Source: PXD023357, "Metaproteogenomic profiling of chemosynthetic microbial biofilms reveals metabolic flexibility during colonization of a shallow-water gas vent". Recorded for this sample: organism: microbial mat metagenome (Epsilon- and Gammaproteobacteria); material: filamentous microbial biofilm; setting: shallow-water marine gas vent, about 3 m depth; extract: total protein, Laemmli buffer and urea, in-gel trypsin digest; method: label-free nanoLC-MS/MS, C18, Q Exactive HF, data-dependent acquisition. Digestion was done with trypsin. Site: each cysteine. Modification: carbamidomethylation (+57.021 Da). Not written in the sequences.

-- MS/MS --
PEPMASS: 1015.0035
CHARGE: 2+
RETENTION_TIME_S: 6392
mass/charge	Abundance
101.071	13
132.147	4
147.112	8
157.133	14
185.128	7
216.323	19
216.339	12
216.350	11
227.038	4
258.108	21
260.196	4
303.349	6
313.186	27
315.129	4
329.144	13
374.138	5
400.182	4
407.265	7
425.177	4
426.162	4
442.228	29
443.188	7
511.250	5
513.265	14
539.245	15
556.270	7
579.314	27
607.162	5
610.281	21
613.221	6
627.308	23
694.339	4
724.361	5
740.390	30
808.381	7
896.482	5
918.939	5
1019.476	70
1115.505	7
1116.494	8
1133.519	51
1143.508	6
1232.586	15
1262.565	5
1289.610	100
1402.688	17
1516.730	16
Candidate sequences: {"AIQEANIGVNPNNDGDFIK": "confident"}
Modified residues: none; Formula: C87H137N25O31; Calculated mass: 2027.9912 Da; Precursor mass error: +0.6 ppm; Matched intensity: 82%; Measured neutral mass: 2027.992 Da; Order not shown by the fragments: A1-I2, P11-N12, G15-D16
Marked peaks:
* 147.112 = y1
* 260.196 = y2
* 407.265 = y3
* 579.314 = y5
* 694.339 = y6
* 808.381 = y7
* 1019.476 = y9
* 1133.519 = y10
* 1232.586 = y11
* 1289.610 = y12
* 1402.688 = y13
* 1516.730 = y14
* 185.128 = b2
* 313.186 = b3
* 442.228 = b4
* 513.265 = b5
* 627.308 = b6
* 740.390 = b7
* 896.482 = b9
* 1115.505 = y10-H2O
* 1116.494 = y10-NH3
* 610.281 = b6-NH3
* 157.133 = a2
* 258.108 = internal QE
* 315.129 = internal EAN
* 329.144 = internal QEA
* 443.188 = internal QEAN
* 613.221 = internal PNNDGD
* 101.071 = immonium Q